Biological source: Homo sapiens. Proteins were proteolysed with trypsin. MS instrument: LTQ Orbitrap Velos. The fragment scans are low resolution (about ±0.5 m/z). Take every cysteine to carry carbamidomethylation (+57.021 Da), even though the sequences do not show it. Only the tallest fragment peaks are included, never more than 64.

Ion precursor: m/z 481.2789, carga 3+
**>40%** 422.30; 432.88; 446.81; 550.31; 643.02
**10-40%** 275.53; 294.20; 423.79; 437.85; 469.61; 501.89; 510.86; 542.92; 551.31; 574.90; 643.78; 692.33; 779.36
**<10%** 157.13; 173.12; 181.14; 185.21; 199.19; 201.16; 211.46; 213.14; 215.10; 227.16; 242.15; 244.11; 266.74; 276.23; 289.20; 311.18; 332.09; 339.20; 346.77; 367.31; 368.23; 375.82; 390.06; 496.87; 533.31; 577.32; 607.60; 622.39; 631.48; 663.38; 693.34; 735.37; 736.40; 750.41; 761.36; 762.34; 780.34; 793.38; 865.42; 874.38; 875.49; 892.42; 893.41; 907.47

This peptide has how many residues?
Its length is 12 residues.

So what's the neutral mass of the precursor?
1440.815 Da, calculated as (m/z − 1.00728) × 3.

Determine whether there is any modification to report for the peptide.
Yep: a heavy SILAC label on R12.

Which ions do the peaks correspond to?
y1 +R(+6) = 181.14, y2 +L = 294.20, y3 +Q = 422.30, y4 +Q = 550.31, y4(2+) = 275.53, y5 +L = 663.38, y6 +S = 750.41, y6(2+) = 375.82, y7 +D = 865.42, y7(2+) = 432.88, b5 = 577.32, b6 +D = 692.33, b6(2+) = 346.77, b7 +S = 779.36, b8 +L = 892.42, b8(2+) = 446.81, b9(2+) +Q = 510.86, b10(2+) +Q = 574.90, b11(2+) +L = 631.48, y4-17 = 533.31, b7-18 = 761.36, b9-18(2+) = 501.89, b11-18(2+) = 622.39, b8-18(2+) or y11-18(3+) = 437.85, y4 isotope = 551.31, b6 isotope = 693.34, b7 isotope = 780.34, b8 isotope = 893.41

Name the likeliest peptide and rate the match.
LNHLVDSLQQLR(+6) - 0.99

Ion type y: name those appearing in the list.
y1, y2, y3, y4, y5, y6 and y7.

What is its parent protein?
Nuclear pore complex protein Nup214 (NUP214, P35658), residues 875 to 886.

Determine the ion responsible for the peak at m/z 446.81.
m/z 446.81 is due to b8(2+), that is, the first 8 residues (LNHLVDSL), charge 2+.

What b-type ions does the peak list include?
b5, b6, b7, b8, b9, b10 and b11.